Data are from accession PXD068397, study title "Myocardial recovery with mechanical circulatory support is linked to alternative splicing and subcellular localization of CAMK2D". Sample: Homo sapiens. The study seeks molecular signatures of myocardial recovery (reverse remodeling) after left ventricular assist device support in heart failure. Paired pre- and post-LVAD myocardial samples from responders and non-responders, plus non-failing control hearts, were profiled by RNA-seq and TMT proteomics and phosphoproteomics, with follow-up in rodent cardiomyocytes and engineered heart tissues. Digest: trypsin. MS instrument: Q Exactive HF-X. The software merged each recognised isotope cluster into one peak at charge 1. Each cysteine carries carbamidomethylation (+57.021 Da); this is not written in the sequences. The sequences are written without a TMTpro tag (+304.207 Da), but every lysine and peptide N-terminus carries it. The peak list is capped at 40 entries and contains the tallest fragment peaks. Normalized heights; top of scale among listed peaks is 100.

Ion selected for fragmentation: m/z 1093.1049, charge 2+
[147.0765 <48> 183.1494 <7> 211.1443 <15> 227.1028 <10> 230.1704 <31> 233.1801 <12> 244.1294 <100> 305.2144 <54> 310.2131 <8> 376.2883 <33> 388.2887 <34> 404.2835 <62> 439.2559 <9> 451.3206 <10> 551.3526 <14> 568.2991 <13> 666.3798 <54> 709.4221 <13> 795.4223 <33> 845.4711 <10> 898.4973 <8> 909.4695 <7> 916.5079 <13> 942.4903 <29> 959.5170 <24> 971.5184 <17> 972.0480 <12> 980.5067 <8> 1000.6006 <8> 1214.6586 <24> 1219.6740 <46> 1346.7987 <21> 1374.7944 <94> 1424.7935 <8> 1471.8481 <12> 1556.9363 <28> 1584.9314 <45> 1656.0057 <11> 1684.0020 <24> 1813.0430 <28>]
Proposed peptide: VFDEFKPLVEEPQ (prob. 99%)
Modifications: only the fixed ones
Calculated monoisotopic mass: 2184.1964 Da
Precursor mass error: -0.5 ppm
Share of listed intensity explained: 74%
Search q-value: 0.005
Taxon: Homo sapiens
Neutral mass: 2184.195 Da
Residues the ladder does not order: none
Peak annotations:
| m/z | ion |
|---|---|
| 244.1294 | y2 |
| 1374.7944 | b6 |
| 404.2835 | b1 |
| 666.3798 | b3 |
| 305.2144 | intact tag |
| 147.0765 | y1 |
| 1584.9314 | b8 |
| 795.4223 | b4 |
| 376.2883 | a1 |
| 942.4903 | b5 |
| 1556.9363 | a8 |
| 1813.0430 | b10 |
| 1684.0020 | b9 |
| 1346.7987 | a6 |
| 211.1443 | PL internal |
| 551.3526 | b2 |
| 568.2991 | PLVEE internal |
| 709.4221 | EFK internal |
| 1471.8481 | b7 |
| 1656.0057 | a9 |
| 227.1028 | y2-NH3 |
| 439.2559 | PLVE internal |
| 310.2131 | PLV internal |
| 183.1494 | PL-CO internal |